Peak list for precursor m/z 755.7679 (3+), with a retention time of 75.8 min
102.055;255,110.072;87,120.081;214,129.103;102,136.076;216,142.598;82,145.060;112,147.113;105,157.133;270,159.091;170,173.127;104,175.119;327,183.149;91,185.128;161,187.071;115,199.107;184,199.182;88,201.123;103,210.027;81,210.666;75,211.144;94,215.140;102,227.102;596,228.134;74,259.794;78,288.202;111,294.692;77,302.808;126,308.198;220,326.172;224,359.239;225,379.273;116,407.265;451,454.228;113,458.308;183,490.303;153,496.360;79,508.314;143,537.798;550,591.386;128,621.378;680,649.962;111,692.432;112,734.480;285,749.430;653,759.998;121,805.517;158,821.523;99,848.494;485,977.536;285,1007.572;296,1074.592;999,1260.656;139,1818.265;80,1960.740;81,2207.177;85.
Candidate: LAPPLVTLLSGEPEVQYVALR
Estimated probability: 99%
PTMs: none
Order taken from the database: L1-A2, P3-V6, L9-S10, G11-E12, Q16-Y17
Fragment matches: y1 175.119, y2 288.202, y3 359.239, y4 458.308, y6 749.430, y7 848.494, y8 977.536, y9 1074.592, y9^2 537.798, y11 1260.656, b2 185.128, b6 591.386, b7 692.432, b8 805.517, a2 157.133, int SG 145.060, int VT-CO 173.127, int PL-CO 183.149, int GE 187.071, int EP-CO 199.107, int VT 201.123, int PL 211.144, int TL 215.140, int EP 227.102, int VQ 228.134, int PPL 308.198, int PEV 326.172, int PPLV 407.265, int PEVQ 454.228, int PPLVT 508.314, imm E 102.055, imm Y 136.076

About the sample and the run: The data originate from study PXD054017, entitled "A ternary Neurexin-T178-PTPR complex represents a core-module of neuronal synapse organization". The study's record names Mus musculus and Rattus norvegicus. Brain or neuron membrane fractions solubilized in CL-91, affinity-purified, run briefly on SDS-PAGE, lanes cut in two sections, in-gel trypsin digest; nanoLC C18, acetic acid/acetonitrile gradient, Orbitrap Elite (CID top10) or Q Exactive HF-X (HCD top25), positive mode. Digested with trypsin.